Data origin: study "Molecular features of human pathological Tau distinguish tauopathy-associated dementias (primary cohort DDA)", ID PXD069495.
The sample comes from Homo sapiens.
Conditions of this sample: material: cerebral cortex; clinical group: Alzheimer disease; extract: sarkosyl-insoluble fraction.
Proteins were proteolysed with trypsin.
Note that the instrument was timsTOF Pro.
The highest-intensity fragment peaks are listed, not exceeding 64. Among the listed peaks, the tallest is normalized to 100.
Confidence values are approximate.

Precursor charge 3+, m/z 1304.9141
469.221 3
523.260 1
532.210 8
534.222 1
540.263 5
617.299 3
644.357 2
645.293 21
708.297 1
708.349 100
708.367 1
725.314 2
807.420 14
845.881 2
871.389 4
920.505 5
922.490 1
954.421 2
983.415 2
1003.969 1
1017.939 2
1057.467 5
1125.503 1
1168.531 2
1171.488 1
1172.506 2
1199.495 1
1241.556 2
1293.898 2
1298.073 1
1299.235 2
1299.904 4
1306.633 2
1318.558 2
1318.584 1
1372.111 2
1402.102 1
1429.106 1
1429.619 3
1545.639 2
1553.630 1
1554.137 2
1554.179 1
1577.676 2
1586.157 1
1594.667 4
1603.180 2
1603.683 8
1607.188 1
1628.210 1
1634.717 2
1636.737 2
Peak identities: [(469.22, "y(3) +M(+15.99)FR"), (540.26, "y(4) +A"), (708.35, "y(6) +PA"), (807.42, "y(7) +V"), (920.51, "y(8) +L"), (845.88, "y(15)^2+"), (1017.94, "y(18)^2+ +QSE"), (1168.53, "y(21)^2+ +STL"), (1298.07, "y(24)^2+ +DGS"), (1634.72, "y(29)^2+"), (532.21, "b(4)"), (645.29, "b(5) +L"), (871.39, "b(7) +PE"), (1057.47, "b(8) +W"), (1318.58, "b(10) +NF"), (1577.68, "b(13) +DGS"), (644.36, "y(6)-CH4SO"), (617.30, "a(5)"), (1299.24, "parent-NH3^3+"), (523.26, "M(+15.99)YLV internal")]
Possible identities:
#1 C(+71.04)VEELPEWNFDGSSTLQSEGSNSDM(+15.99)YLVPAAM(+15.99)FR [0.90]
Modified residues: propionamide on C1, oxidation on M25 and oxidation on M32
Calculated monoisotopic mass: 3911.6965 Da
Precursor mass error: +6.1 ppm
Cleavages seen: 13 of 33
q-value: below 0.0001
Protein: Glutamine synthetase (GLUL, P15104)
Protein's organism: Homo sapiens
Observed mass: 3911.720 Da
Residues the ladder does not order: C1-E4, P6-E7, N9-F10, D11-S13, S14-L16, Q17-E19, G20-Y26, P29-A30, M32-R34